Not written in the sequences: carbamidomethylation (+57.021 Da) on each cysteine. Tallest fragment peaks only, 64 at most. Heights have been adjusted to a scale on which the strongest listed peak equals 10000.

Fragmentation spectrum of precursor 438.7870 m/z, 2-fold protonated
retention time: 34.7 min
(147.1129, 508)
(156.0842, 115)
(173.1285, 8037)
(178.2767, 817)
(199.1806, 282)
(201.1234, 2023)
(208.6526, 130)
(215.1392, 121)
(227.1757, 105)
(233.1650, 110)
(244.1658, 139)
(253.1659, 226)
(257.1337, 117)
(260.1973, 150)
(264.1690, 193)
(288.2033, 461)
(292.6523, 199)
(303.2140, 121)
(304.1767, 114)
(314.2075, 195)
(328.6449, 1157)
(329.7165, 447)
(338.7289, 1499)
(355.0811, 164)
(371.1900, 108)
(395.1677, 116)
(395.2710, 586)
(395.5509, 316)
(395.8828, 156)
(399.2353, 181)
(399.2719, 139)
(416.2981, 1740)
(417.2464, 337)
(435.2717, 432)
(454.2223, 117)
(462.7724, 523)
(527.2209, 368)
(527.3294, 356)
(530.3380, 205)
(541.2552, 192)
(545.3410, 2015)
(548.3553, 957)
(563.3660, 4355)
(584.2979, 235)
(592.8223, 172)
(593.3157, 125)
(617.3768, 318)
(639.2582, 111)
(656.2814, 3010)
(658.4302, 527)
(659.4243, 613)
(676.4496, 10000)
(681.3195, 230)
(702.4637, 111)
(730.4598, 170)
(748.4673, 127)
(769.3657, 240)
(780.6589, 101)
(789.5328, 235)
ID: SLLFRLK, probability 99%
PTMs: none; Elemental formula: C42H73N11O9; Calculated mass: 875.5593 Da; Bond coverage: 6 of 6
Fragment ions:
m/z 147.1129: y1
m/z 173.1285: a2
m/z 199.1806: int(LL-28)
m/z 201.1234: b2
m/z 227.1757: int(LL)
m/z 260.1973: y2
m/z 304.1767: int(FR)
m/z 314.2075: b3
m/z 338.7289: y5^2
m/z 395.2710: y6^2
m/z 399.2719: y3-17
m/z 416.2981: y3
m/z 563.3660: y4
m/z 617.3768: b5
m/z 659.4243: y5-17
m/z 676.4496: y5
m/z 702.4637: a6
m/z 730.4598: b6
m/z 789.5328: y6

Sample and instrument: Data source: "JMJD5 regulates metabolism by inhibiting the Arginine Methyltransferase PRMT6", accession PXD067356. The study covers Homo sapiens and Mus musculus. The study asks how the dioxygenase JMJD5 acts on its targets and identifies arginine hydroxylation of ISY1, which then inhibits PRMT6. These runs analyse ISY1 in the presence of wild-type or catalytically dead JMJD5, in triplicate, presumably to detect the JMJD5-dependent hydroxylation. Conditions of this sample: genotype: JMJD5 catalytically dead mutant. Enzyme: trypsin. Data were collected with HCD fragmentation on Orbitrap Fusion Lumos.